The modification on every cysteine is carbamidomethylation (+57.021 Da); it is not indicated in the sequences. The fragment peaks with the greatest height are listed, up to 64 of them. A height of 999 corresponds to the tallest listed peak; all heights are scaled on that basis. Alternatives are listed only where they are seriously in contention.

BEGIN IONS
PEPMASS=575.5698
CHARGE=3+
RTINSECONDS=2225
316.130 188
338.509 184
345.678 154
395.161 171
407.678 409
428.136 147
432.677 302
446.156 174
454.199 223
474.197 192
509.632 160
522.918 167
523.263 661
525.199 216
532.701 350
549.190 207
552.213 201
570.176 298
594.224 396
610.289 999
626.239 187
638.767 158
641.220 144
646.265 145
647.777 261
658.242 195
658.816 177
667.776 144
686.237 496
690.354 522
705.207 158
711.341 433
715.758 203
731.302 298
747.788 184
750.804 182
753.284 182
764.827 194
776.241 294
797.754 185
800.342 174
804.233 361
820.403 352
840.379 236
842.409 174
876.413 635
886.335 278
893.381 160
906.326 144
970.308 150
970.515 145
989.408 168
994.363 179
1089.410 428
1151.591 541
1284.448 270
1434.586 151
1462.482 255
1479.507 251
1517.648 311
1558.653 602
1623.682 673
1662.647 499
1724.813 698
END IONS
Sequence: TSNEMVYGEDWEIK with an aluminium ion in place of three protons (+23.958 Da) (unlocalised) [very low, 30%]
Identified fragments: 1623.68 is y13, 876.41 is y7, 690.35 is y5, 686.24 is b6, 345.68 is y5 2+, 906.33 is b8

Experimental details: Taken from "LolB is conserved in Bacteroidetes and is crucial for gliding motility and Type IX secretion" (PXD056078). The material is from Flavobacterium johnsoniae. Digestion protease: trypsin. Acquired on timsTOF Pro.